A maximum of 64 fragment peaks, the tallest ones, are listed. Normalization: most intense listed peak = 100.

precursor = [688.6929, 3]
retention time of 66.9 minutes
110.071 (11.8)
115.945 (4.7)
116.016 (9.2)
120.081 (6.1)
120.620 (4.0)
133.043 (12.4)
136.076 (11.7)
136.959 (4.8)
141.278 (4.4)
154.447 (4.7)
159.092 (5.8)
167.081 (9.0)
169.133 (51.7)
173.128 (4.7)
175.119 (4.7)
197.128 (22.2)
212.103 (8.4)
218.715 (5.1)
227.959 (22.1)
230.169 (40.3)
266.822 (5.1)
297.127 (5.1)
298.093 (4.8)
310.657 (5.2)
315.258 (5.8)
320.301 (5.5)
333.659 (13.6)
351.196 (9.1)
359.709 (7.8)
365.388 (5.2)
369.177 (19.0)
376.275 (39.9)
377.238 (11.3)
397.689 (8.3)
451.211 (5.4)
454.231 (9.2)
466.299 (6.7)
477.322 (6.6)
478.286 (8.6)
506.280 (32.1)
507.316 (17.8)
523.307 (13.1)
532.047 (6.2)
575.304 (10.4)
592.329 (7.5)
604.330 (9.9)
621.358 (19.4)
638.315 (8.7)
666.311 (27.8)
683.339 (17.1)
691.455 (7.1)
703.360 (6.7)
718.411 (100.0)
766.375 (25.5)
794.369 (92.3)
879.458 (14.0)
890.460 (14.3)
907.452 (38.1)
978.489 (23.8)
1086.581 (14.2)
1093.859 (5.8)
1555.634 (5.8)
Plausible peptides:
  (tmt)-FEC(cam)QLAPVGDPNMK(tmt)	99%
Modifications: a TMT 6/10/11-plex tag on the N-terminus, carbamidomethylation on C3 and a TMT 6/10/11-plex tag on K14; Molecular formula: C85[13C]8H148N20[15N]2O26S2; Monoisotopic mass: 2063.0586 Da; Precursor mass error: -0.8 ppm; Observed mass: 2063.057 Da
Ions assigned:
110.071 (11.8) <?>
115.945 (4.7) <?>
116.016 (9.2) <?>
120.081 (6.1) <imm. F>
120.620 (4.0) <?>
133.043 (12.4) <imm. C(cam)>
136.076 (11.7) <?>
136.959 (4.8) <?>
141.278 (4.4) <?>
154.447 (4.7) <?>
159.092 (5.8) <?>
167.081 (9.0) <?>
169.133 (51.7) <int(PV-28)>
173.128 (4.7) <?>
175.119 (4.7) <?>
197.128 (22.2) <int(PV)>
212.103 (8.4) <int(PN)>
218.715 (5.1) <?>
227.959 (22.1) <?>
230.169 (40.3) <whole tag>
266.822 (5.1) <?>
297.127 (5.1) <?>
298.093 (4.8) <?>
310.657 (5.2) <?>
315.258 (5.8) <?>
320.301 (5.5) <?>
333.659 (13.6) <?>
351.196 (9.1) <y4-17^2>
359.709 (7.8) <y4^2>
365.388 (5.2) <?>
369.177 (19.0) <int(PVGD)>
376.275 (39.9) <y1>
377.238 (11.3) <b1>
397.689 (8.3) <?>
451.211 (5.4) <?>
454.231 (9.2) <?>
466.299 (6.7) <?>
477.322 (6.6) <?>
478.286 (8.6) <a2>
506.280 (32.1) <b2>
507.316 (17.8) <y2>
523.307 (13.1) <?>
532.047 (6.2) <?>
575.304 (10.4) <?>
592.329 (7.5) <?>
604.330 (9.9) <y3-17>
621.358 (19.4) <y3>
638.315 (8.7) <a3>
666.311 (27.8) <b3>
683.339 (17.1) <?>
691.455 (7.1) <?>
703.360 (6.7) <?>
718.411 (100.0) <y4>
766.375 (25.5) <a4>
794.369 (92.3) <b4>
879.458 (14.0) <a5>
890.460 (14.3) <y6>
907.452 (38.1) <b5>
978.489 (23.8) <b6>
1086.581 (14.2) <y8>
1093.859 (5.8) <?>
1555.634 (5.8) <?>

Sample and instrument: The sample analysed here came from Drosophila melanogaster. The study asks how the Cul4-DDB1 substrate receptor BRWD3 controls H3K4 methylation in Drosophila. Anti-HA immunoprecipitates from embryos expressing BRWD3-HA and from Oregon-R control embryos (three biological replicates each) were TMT-labelled, pooled and analysed together to find BRWD3 interactors. Sample details: material: embryos; time: 18-24 h after egg laying; extract: anti-HA immunoprecipitation; mixed conditions: BRWD3-HA IP and Oregon-R control IP, 3 replicates each. Digest: trypsin. Fragmentation by HCD; spectra measured on Orbitrap Fusion.